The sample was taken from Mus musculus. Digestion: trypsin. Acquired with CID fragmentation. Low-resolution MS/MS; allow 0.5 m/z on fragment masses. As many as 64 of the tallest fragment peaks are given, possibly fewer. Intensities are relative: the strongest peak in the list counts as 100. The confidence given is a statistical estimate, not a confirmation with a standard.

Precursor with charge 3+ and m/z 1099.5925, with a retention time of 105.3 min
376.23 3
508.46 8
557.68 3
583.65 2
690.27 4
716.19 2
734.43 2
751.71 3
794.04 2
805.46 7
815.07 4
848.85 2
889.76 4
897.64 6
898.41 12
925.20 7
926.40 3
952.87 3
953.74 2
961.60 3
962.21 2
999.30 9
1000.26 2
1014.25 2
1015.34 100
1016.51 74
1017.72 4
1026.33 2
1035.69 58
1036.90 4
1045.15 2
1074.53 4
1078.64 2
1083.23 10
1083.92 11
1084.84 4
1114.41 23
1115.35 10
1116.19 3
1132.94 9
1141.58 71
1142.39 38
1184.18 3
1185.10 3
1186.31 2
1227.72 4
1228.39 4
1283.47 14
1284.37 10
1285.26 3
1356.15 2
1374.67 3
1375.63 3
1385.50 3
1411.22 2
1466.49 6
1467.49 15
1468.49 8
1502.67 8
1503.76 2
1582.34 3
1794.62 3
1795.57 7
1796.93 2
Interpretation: [TMT6plex]-YNTDAMSTAVALNNVQFLVPIDGGVTK[TMT6plex] - high, 99%
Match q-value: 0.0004; Species: Mus musculus; Observed mass: 3295.756 Da; Residues the ladder does not order: Y1-M6, S7-V10, A11-L12, N13-V15, P20-D22, G23-T26
Annotation: y1 (376.23), y5 (690.27), y8 (1015.34), y8^2 (508.46), y9 (1114.41), y9^2 (557.68), y11 (1374.67), y12 (1502.67), y12^2 (751.71), b6 (925.20), b10 (1283.47), b12 (1467.49), b15 (1794.62), b15^2 (898.41), b17^2 (1035.69), b19^2 (1141.58), b16-18^2 (952.87), b17-18^2 (1026.33), y19-17^2 or y19-18^2 (1083.92), b19-18^2 or b19-17^2 (1132.94), y8 isotope (1016.51), y9 isotope (1115.35), b10 isotope (1284.37), y11 isotope (1375.63), b12 isotope (1468.49), y12 isotope (1503.76)